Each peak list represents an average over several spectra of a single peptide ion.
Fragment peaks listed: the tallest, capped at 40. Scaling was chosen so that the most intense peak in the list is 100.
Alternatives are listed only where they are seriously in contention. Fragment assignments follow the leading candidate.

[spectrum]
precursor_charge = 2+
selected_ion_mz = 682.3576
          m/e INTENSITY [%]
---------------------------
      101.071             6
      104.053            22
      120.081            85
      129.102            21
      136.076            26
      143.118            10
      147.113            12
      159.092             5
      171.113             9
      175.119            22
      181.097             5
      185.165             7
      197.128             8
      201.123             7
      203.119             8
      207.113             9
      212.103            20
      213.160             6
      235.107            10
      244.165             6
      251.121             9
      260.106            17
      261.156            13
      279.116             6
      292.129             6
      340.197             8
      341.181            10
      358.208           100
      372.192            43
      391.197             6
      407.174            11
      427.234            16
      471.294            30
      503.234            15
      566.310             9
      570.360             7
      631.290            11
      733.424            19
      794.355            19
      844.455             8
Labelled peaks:
- imm(Q), 101.071
- imm(M), 104.053
- imm(F), 120.081
- y1-H2O, 129.102
- imm(Y), 136.076
- y1, 147.113
- int(VL-CO), 185.165
- a2, 197.128
- b2-H2O, 207.113
- int(PN), 212.103
- int(VL), 213.160
- int(FM-CO), 251.121
- int(MQ), 260.106
- y2, 261.156
- int(FM), 279.116
- int(QY), 292.129
- y3-H2O, 340.197
- y3-NH3, 341.181
- y3, 358.208
- b3, 372.192
- int(QYV), 391.197
- int(FMQ), 407.174
- y4, 471.294
- b4, 503.234
- y5, 570.360
- b5, 631.290
- y6, 733.424
- b6, 794.355
- y7-NH3, 844.455
Proposed sequence: Q[-17.0265]IFMQYVLPNK (high, 99%)
Chemical formula: C65H98N14O16S
Monoisotopic mass: 1362.7006 Da
Share of listed intensity explained: 84%
Backbone bonds with an ion: 8 of 10
From protein: Glycerol-3-phosphate transporter (glpT, P08194)
Taxon: Escherichia coli

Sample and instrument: Sample: Escherichia coli. Which fragmentation method? HCD.